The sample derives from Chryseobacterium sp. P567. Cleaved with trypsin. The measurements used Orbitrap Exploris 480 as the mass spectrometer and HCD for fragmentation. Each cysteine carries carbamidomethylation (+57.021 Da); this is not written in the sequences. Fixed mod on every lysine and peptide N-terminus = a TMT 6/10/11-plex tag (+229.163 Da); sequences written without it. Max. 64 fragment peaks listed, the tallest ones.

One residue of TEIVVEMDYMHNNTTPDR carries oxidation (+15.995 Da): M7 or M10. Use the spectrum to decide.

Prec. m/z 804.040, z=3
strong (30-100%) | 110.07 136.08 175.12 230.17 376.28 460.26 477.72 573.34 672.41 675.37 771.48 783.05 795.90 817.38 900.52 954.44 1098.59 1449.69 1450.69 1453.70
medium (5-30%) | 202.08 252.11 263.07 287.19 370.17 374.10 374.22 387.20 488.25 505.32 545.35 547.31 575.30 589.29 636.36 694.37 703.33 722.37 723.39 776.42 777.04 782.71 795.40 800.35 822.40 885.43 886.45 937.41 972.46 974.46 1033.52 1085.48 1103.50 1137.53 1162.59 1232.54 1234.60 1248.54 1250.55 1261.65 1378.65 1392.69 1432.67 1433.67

Site: M7. Peptide: TEIVVEM(+15.99)DYMHNNTTPDR. With the modification on M7 there is a fit to y9 at 1085.48, b8 at 1162.59 and y10 at 1248.54; with it on M10 there is not.

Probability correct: 90%
Peak identities: 110.07 imm. H, 136.08 imm. Y, 175.12 y1, 230.17 cleaved tag, 252.11 HN internal, 263.07 M(+15.99)D internal, 370.17 y3-NH3, 387.20 y3, 460.26 b2, 477.72 y8++, 488.25 y4, 545.35 a3, 573.34 b3, 589.29 y5, 672.41 b4, 703.33 y6, 771.48 b5, 782.71 prec-CH4SO+++, 783.05 prec-CH4SO+++ M+1, 800.35 y7-NH3, 817.38 y7, 900.52 b6, 937.41 y8-NH3, 954.44 y8, 1085.48 y9, 1098.59 b8-CH4SO, 1162.59 b8, 1248.54 y10, 1261.65 b9-CH4SO, 1392.69 b10-CH4SO